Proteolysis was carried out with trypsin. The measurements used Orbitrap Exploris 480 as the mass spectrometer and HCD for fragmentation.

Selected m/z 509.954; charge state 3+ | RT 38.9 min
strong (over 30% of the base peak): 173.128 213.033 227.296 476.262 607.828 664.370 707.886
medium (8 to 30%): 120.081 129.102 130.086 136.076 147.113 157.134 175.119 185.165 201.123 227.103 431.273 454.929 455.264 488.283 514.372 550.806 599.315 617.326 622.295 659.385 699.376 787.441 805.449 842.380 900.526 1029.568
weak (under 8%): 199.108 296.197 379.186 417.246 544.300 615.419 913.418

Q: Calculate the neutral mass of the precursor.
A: Result 1526.840 Da; calc: (m/z − 1.00728) × 3.

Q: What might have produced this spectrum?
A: LSLNAELQLDRQK
Confidence: near certain
Could also be: -

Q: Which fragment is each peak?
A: y1 +K (147.113) | y3 +RQ (431.273) | y5 +LD (659.385) | y6 +Q (787.441) | y7 +L (900.526) | y8 +E (1029.568) | y9 2+ +A (550.806) | y10 2+ +N (607.828) | y11 2+ +L (664.370) | y12 2+ +S (707.886) | b2 +LS (201.123) | y1-H2O (129.102) | y1-NH3 (130.086) | y10-NH3 2+ (599.315) | y12-NH3 2+ (699.376) | b3-H2O (296.197) | a2 (173.128)

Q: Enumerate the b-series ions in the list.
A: b2.

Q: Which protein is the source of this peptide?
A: Integrin alpha-IIb (ITGA2B, P08514), residues 533 to 545.

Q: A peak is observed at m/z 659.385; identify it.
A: The ion y5 accounts for m/z 659.385: the last 5 residues (LDRQK), charge 1+.